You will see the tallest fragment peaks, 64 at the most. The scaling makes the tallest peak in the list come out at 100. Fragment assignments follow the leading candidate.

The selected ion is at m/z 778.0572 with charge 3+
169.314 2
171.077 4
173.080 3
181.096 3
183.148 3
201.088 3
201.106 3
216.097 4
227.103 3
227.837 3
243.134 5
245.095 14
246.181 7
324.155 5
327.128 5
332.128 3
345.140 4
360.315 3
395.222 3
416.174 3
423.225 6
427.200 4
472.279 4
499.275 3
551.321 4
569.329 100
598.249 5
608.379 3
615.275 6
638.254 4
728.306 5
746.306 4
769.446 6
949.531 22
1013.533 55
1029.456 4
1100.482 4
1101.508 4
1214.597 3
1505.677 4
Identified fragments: 246.181 = y2 | 472.279 = y4 | 569.329 = y5 | 769.446 = y7 | 1013.533 = y9 | 216.097 = b2 | 345.140 = b3 | 416.174 = b4 | 615.275 = b7 | 746.306 = b8 | 551.321 = y5-H2O | 949.531 = y9-CH4SO | 327.128 = b3-H2O | 728.306 = b8-H2O | 201.088 = int EA | 227.103 = int PE | 243.134 = int LE | 245.095 = int PM(ox) | 324.155 = int PPE | 332.128 = int PM(ox)S | 423.225 = int PPEV
Proposed sequence: (cam)-GTEAAGAMFLEAIPM(ox)SIPPEVK, doubtful; alternatively (cam)-GTEAAGAMFLEAIP(ox)MSIPPEVK, doubtful
These differ only in where the modification sits.

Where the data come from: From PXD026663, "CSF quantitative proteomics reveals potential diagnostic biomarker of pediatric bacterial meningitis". Species sampled: Homo sapiens. Conditions of this sample: material: cerebrospinal fluid. The proteins were cleaved with trypsin. The instrument was Q Exactive. Peaks come from MaxQuant's processed lists, in which most multiply charged fragments are given as 1+.